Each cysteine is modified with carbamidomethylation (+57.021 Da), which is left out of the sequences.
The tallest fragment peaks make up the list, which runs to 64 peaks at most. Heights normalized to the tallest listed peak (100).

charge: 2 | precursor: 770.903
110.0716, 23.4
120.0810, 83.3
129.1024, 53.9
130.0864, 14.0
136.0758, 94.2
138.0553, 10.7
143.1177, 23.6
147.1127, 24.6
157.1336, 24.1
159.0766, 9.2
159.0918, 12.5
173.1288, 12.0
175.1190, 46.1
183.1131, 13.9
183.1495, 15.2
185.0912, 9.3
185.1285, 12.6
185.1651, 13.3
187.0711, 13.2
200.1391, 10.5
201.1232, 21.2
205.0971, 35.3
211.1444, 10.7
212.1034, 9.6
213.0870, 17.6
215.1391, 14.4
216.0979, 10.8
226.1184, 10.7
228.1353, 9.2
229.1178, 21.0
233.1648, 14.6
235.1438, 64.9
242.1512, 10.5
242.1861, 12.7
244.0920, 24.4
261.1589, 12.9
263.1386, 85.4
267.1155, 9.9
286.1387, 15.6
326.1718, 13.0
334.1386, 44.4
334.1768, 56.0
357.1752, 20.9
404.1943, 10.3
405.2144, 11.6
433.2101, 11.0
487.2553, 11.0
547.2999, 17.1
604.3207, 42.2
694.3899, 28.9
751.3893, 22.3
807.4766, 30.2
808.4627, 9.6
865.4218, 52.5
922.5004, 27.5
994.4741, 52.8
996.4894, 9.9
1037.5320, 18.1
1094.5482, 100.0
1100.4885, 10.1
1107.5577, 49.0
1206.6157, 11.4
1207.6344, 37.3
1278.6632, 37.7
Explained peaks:
1094.5482 → y10
136.0758 → immonium Y
263.1386 → b2
235.1438 → a2
334.1768 → b3
175.1190 → y1
604.3207 → y11²⁺
1278.6632 → y12
1207.6344 → y11
807.4766 → y7
694.3899 → y6
922.5004 → y8
157.1336 → int AI-CO
201.1232 → int DL-CO
229.1178 → int DL
357.1752 → int AIGD
1037.5320 → y9
286.1387 → int IGD
185.1285 → int AI
405.2144 → int YAIG
242.1512 → int AIG
Proposed peptide: VYAIGDDLGSYVLR
Match confidence: 99%
Not ruled out: none found
Formula: C70H109N17O22; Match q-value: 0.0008; Protein: Group XV phospholipase A2 (GEV33_006809, A0A8J6HBX1); Residues: 216-229; Organism: Tenebrio molitor; Neutral mass: 1539.791 Da; Stretches of unproven order: V1-Y2, G9-L13
Another precursor seems to contribute: FGEVLENFGPQFR, 2+, precursor 770.38. Ions: b2 205.0971, b3 334.1386, b4 433.2101, y4 547.2999, y6 751.3893, y8 994.4741, y9 1107.5577

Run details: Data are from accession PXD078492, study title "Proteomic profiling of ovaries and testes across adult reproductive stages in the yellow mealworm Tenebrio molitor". Derived from Tenebrio molitor. The sample: material: ovary; time: 1 days post-eclosion. Digestion was done with trypsin. MS/MS on Q Exactive HF, fragmentation by HCD.